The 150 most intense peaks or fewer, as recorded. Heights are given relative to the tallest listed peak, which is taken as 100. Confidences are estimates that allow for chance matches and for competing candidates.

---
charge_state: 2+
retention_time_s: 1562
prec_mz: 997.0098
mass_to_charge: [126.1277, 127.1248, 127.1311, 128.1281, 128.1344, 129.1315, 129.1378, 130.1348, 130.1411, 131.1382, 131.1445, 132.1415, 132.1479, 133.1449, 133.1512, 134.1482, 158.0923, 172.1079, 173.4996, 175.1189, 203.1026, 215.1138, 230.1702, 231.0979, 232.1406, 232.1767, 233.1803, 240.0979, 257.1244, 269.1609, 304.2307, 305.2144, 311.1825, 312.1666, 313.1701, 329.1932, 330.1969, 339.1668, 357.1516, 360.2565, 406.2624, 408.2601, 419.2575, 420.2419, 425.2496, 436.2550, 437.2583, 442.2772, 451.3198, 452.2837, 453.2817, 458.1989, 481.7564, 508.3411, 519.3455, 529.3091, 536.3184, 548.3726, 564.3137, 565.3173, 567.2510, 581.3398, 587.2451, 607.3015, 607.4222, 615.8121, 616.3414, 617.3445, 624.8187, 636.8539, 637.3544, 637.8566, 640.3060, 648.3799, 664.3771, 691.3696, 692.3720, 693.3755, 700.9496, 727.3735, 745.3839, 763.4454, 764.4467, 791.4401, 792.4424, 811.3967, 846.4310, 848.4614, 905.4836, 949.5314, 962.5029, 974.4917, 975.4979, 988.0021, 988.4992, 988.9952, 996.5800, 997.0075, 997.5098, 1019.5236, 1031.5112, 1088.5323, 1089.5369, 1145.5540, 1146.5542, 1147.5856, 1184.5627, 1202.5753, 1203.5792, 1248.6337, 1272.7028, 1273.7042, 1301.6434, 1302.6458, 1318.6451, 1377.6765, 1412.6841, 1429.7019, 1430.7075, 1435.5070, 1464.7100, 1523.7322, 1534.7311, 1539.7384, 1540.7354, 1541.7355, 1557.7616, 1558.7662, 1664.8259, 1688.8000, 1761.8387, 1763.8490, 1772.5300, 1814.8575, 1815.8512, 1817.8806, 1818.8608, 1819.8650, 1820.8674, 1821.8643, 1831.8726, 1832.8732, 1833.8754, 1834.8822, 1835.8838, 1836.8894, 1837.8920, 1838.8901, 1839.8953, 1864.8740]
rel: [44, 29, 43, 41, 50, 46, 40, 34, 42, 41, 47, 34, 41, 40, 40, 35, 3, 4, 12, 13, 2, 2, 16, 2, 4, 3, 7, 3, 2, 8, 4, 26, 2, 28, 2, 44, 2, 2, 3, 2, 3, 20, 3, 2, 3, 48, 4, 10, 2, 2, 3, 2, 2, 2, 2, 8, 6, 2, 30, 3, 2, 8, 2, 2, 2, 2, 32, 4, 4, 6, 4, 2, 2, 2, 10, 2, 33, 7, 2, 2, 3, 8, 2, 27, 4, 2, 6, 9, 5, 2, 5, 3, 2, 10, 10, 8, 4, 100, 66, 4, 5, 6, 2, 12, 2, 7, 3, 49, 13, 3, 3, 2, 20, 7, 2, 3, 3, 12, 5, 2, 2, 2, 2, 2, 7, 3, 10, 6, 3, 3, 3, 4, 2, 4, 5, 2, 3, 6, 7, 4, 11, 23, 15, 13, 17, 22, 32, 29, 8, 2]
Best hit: [+304.2071]-MQQVGGGGQTESSLPGR
Probability: 99%
Theoretical neutral mass: 1992.0019 Da
Mass error: +1.6 ppm
Intensity explained: 80%
Measured neutral mass: 1992.005 Da
Peak labels:
ion	m/z
tag reporter	126.1277
tag reporter	127.1248
tag reporter	127.1311
tag reporter	128.1281
tag reporter	128.1344
tag reporter	129.1315
tag reporter	129.1378
tag reporter	130.1348
tag reporter	130.1411
tag reporter	131.1382
tag reporter	131.1445
tag reporter	132.1415
tag reporter	132.1479
tag reporter	133.1449
tag reporter	133.1512
tag reporter	134.1482
y1-NH3	158.0923
y1	175.1189
int(TE-CO)	203.1026
y2-NH3	215.1138
int(TE)	231.0979
y2	232.1406
int(QQ)	257.1244
tag ion	305.2144
y3-H2O	311.1825
y3-NH3	312.1666
y3-NH3 isotope	313.1701
y3	329.1932
y3 isotope	330.1969
a1	408.2601
y4-NH3	425.2496
b1	436.2550
b1 isotope	437.2583
y4	442.2772
y5	529.3091
a2	536.3184
b2	564.3137
b2 isotope	565.3173
y6	616.3414
y6 isotope	617.3445
a3	664.3771
b3	692.3720
b3 isotope	693.3755
y7-H2O	727.3735
y7	745.3839
a4	763.4454
a4 isotope	764.4467
b4	791.4401
b4 isotope	792.4424
y8	846.4310
b5	848.4614
b6	905.4836
b7	962.5029
y9	974.4917
y9 isotope	975.4979
prec-H2O++	988.0021
prec-H2O++ isotope	988.4992
prec-H2O++ 2nd isotope	988.9952
prec++	997.0075
prec++ isotope	997.5098
b8	1019.5236
y10	1031.5112
y11	1088.5323
y11 isotope	1089.5369
y12	1145.5540
y12 isotope	1146.5542
b9	1147.5856
y13-H2O	1184.5627
y13	1202.5753
y13 isotope	1203.5792
b10	1248.6337
y14	1301.6434
y14 isotope	1302.6458
b11	1377.6765
y15-NH3	1412.6841
y15	1429.7019
y15 isotope	1430.7075
b12	1464.7100
y16-H2O	1539.7384
y16-NH3	1540.7354
y16-NH3 isotope	1541.7355
y16	1557.7616
y16 isotope	1558.7662
b14	1664.8259

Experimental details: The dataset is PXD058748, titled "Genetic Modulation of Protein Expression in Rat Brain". Origin (species): Rattus norvegicus. Recorded for this sample: material: whole brain. Proteins were subjected to digestion with trypsin. The peptide ions were fragmented by HCD; the mass spectrometer was Orbitrap Fusion.